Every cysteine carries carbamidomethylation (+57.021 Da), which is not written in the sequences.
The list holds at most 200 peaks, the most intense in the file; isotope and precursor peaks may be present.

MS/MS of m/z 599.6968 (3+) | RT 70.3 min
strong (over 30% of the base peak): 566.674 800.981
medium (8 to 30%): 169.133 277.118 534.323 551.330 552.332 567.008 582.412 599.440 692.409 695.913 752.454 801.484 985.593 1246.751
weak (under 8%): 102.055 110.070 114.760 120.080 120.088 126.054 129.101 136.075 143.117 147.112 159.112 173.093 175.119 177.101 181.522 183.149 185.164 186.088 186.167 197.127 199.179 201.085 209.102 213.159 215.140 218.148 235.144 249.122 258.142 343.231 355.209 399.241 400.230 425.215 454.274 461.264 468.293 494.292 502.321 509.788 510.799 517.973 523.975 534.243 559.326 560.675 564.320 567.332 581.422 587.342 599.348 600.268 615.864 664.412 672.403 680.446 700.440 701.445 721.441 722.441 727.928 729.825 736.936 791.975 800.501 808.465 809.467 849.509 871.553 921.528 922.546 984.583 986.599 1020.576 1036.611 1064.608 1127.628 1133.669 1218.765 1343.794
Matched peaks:
imm(H) 110.07
y1-18 129.10
y1 147.11
a2 169.13
b2 197.13
y2 218.15
y3 355.21
y4 468.29
y15^3 534.32
b11^2 559.33
y16^3 566.67
y16^3 M+1 567.01
y6 680.45
y13^2 695.91
y14^2 752.45
y15-18^2 791.98
y15^2 800.98
y15^2 M+1 801.48
y16^2 849.51
y10 1064.61
Best match: VPPIGLRPATDVLIHAK (99%)
Elemental formula: C83H141N23O21 | Matched intensity: 49% | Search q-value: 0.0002 | Source protein: ATP-dependent Clp protease proteolytic subunit (KIW84_030541, A0A9D5AWC5) | Residues: 234-250 | Protein's organism: Pisum sativum | Measured neutral mass: 1796.069 Da | Stretches of unproven order: G5-R7, P8-D11, V12-L13

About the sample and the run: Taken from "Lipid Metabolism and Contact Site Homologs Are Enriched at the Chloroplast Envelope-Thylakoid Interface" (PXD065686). The origin of the sample is Lathyrus oleraceus. The sample: material: chloroplast membrane fraction; extract: sucrose gradient membrane fraction, in-gel tryptic digest. Cleavage enzyme: trypsin. The instrument was Orbitrap Eclipse.